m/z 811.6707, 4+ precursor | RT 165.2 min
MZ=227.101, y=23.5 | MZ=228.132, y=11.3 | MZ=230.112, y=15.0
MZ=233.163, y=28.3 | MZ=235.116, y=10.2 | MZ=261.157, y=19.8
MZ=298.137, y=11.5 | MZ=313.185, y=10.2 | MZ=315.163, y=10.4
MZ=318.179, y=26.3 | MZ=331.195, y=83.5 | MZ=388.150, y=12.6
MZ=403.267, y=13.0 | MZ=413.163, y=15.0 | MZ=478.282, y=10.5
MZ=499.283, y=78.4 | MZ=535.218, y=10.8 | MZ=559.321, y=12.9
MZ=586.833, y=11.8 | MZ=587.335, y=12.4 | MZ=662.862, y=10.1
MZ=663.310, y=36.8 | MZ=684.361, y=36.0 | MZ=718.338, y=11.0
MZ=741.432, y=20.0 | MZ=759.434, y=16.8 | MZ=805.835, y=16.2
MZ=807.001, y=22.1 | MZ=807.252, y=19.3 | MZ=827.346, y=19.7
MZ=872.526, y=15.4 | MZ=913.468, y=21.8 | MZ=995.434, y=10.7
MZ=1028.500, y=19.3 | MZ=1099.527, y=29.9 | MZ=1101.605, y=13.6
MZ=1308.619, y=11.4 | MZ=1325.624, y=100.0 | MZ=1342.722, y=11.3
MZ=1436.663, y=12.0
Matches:
1. LFGLGASLLTQASTLMSVQPEADTQGQPAPSK	0.90
Modifications: none; Chemical formula: C141H231N37O48S; Precursor mass error: +1.4 ppm; Intensity explained: 75%; Bond coverage: 12 of 31; Precursor neutral mass: 3242.654 Da; Order not shown by the fragments: L1-F2, L4-A6, S7-L8, T10-Q19, P20-E21, T24-Q25, G26-Q27, P28-A29, P30-K32
What each peak is:
internal PE	227.101
internal VQ	228.132
internal TQ	230.112
a2+	233.163
b2+	261.157
internal PEA	298.137
y3-H2O+	313.185
internal SVQ	315.163
b3+	318.179
y3+	331.195
internal PEAD	413.163
y5+	499.283
b6+	559.321
y13++	663.310
y7+	684.361
y14-H2O++	718.338
b8+	759.434
b9+	872.526
y9+	913.468
y10+	1028.500
y11+	1099.527
y13+	1325.624
b14-H2O+	1342.722
y14-NH3+	1436.663

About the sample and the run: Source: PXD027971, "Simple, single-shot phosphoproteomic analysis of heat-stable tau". Species in the dataset: Macaca mulatta and Rattus norvegicus. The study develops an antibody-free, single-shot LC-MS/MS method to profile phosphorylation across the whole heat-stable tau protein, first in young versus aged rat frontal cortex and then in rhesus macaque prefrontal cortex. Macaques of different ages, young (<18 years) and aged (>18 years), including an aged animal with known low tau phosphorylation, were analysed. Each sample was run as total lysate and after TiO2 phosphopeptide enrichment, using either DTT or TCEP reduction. The sample: material: dorsolateral prefrontal cortex; time: 25.3 years of age; age group: aged; extract: heat-stable fraction, total lysate (unenriched). The proteins were cleaved with trypsin. MS used: Q Exactive.